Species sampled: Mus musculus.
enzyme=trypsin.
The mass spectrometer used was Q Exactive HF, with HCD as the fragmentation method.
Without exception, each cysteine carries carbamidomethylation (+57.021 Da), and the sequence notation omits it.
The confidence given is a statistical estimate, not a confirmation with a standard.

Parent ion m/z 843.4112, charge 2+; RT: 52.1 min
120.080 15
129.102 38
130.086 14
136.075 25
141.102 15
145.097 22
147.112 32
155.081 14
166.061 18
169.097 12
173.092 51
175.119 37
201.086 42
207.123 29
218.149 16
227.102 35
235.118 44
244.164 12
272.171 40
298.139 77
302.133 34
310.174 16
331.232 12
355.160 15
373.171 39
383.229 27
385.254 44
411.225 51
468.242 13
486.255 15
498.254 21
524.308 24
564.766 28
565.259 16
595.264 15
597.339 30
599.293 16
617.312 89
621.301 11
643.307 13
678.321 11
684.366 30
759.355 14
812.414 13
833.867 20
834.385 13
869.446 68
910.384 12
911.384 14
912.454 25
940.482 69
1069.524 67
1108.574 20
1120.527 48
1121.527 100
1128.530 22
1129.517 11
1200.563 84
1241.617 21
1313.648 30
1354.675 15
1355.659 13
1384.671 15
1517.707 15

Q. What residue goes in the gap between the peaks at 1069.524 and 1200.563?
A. That is a gap of 131.039, so it matches methionine (M) (residue mass 131.040).

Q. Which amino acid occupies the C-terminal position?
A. Arginine (R)

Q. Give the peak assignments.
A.
  175.119 y1
  272.171 y2
  385.254 y3
  597.339 y5
  684.366 y6
  869.446 y8
  940.482 y9
  1069.524 y10
  1200.563 y11
  1313.648 y12
  173.092 b2
  302.133 b3
  373.171 b4
  486.255 b5
  155.081 b2-18
  355.160 b4-18
  468.242 b5-18
  145.097 a2

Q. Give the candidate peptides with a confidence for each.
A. TAEALMEAGQSPDLPR
How sure: very strong, 99%
Also possible: none in contention